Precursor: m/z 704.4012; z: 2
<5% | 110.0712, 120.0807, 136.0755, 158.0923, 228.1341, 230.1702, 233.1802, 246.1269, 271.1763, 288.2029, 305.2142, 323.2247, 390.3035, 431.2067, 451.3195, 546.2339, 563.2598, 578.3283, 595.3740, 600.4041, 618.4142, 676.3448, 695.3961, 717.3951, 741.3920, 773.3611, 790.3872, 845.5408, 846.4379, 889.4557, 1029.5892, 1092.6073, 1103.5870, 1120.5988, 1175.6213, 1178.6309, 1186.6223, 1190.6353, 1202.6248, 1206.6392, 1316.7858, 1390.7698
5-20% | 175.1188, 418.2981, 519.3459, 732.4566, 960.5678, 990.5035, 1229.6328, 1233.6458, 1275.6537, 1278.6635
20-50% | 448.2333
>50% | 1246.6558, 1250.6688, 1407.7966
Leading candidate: (+304.21)-LTVNLDC(+57.02)IR [likely, 65%]; or (+304.21)-LTVNLDC(+57.02)LR [long shot, 35%]
Mass alone cannot separate the I and L versions.
Fragment annotation, taking the likeliest candidate: y1-NH3 158.0923; y1 175.1188; y2-NH3 271.1763; y2 288.2029; whole tag 305.2142; a1 390.3035; b1 418.2981; y3-NH3 431.2067; y3 448.2333; b2 519.3459; y4-NH3 546.2339; y4 563.2598; b3-H2O 600.4041; b3 618.4142; y5 676.3448; p-H2O²⁺ 695.3961; b4 732.4566; y6-NH3 773.3611; y6 790.3872; b5 845.5408; y7 889.4557; b6 960.5678; y8 990.5035; a7 1092.6073; b7 1120.5988; p 1407.7966

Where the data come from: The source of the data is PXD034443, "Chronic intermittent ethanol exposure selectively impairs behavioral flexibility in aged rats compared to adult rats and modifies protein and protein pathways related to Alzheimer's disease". Sample origin: Rattus norvegicus. Sample conditions: material: hippocampus; time: aged (70 weeks old at start); tmt mix: ethanol gavage and water gavage rats; fraction: 8. Proteolysis was carried out with trypsin. Acquisition instrument: Q Exactive HF.